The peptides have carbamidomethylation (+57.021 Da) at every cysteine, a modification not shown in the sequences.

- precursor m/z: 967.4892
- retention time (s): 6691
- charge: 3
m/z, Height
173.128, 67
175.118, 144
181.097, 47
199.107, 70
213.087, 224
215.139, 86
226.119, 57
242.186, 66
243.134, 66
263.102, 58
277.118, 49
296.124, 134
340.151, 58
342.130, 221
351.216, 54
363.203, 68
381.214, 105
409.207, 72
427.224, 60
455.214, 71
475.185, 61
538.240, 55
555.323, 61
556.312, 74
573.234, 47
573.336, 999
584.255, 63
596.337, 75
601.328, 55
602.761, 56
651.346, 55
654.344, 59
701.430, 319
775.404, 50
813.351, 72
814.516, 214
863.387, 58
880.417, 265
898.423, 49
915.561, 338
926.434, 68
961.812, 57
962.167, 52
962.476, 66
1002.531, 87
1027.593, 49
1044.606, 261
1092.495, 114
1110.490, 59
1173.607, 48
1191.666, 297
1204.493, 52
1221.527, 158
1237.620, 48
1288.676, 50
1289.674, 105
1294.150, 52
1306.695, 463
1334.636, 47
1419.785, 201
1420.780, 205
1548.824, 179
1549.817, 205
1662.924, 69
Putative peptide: EPSLKNS[+27.9949]NPDEIEIDFETLKPSTLR
Chance of being right: 0.85
Molecular formula: C126H202N32O46 | Precursor mass error: +0.2 ppm | Explained intensity: 83% | Cleavages seen: 15 of 24 | Protein's organism: Homo sapiens
Marked peaks:
573.336,y5
1306.695,y11
915.561,y8
701.430,y6
1191.666,y10
880.417,b8-H2O
1044.606,y9
213.087,internal PD
342.130,internal PDE
814.516,y7
1420.780,y12 13C
1549.817,y13 13C
1419.785,y12
1548.824,y13
1221.527,b11-H2O
175.118,y1
296.124,b3-H2O
1092.495,b10-H2O
1289.674,y11-NH3
215.139,internal TL
596.337,y10^2
556.312,y5-NH3
409.207,b4-H2O
455.214,internal PDEI
199.107,a2
242.186,internal LK
243.134,internal EI
584.255,internal PDEIE
555.323,b5
427.224,b4
1110.490,b10
263.102,internal DF
961.812,prec-NH3^3
651.346,b6-H2O
351.216,y6^2
1294.150,y22^2
1288.676,y11-H2O
277.118,internal FE
1027.593,y9-NH3
898.423,b8
1237.620,y21^2
1334.636,b12-H2O

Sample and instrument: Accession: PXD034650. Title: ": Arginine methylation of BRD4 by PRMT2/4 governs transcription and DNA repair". Sample organism: Homo sapiens. The proteins had been digested by trypsin. Tandem mass spectra were obtained on Orbitrap Fusion Lumos by means of HCD fragmentation.